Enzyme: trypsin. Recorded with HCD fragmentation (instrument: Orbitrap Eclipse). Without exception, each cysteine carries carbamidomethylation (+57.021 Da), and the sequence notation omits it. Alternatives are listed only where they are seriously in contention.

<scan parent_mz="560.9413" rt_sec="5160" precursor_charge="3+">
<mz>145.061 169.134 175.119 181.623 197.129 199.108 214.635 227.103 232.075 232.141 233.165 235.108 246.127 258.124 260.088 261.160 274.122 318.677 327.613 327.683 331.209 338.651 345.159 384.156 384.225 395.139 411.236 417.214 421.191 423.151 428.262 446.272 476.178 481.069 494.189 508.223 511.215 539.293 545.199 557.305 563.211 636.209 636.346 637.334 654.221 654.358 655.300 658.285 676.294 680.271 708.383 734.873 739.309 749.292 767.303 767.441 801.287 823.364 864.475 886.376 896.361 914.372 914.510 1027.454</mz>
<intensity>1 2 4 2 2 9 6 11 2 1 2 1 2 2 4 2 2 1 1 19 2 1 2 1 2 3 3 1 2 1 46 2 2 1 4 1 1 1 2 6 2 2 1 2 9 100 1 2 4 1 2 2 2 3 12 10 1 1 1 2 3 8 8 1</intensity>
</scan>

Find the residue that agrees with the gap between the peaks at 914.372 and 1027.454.
The observed gap, 113.082, agrees with the residue mass of leucine or isoleucine (L/I), 113.084.

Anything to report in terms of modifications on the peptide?
No reportable modification.

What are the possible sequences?
1. SGDYACIFLPEPVGR (confidence 0.99)

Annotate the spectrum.
- b(2), 145.061
- PV-CO internal, 169.134
- y(1), 175.119
- PV internal, 197.129
- PE-CO internal, 199.108
- y(4)++, 214.635
- PE internal, 227.103
- AC internal, 232.075
- y(2), 232.141
- IF-CO internal, 233.165
- YA internal, 235.108
- CI-CO internal, 246.127
- b(3), 260.088
- IF internal, 261.160
- CI internal, 274.122
- y(6)-H2O++, 318.677
- y(6)++, 327.683
- y(3), 331.209
- ACI internal, 345.159
- y(7)++, 384.225
- YAC internal, 395.139
- y(4)-NH3, 411.236
- CIF internal, 421.191
- b(4), 423.151
- y(4), 428.262
- b(5)-H2O, 476.178
- b(5), 494.189
- YACI internal, 508.223
- y(5)-H2O, 539.293
- y(5), 557.305
- b(6)-H2O, 636.209
- y(6)-H2O, 636.346
- y(6)-NH3, 637.334
- b(6), 654.221
- y(6), 654.358
- a(7), 739.309
- b(7)-H2O, 749.292
- b(7), 767.303
- y(7), 767.441
- a(8), 886.376
- b(8)-H2O, 896.361
- b(8), 914.372
- y(8), 914.510
- b(9), 1027.454

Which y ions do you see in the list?
y1, y2, y3, y4, y5, y6, y7 and y8.

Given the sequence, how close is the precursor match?
Error +2.6 ppm vs. calculated m/z 560.9399.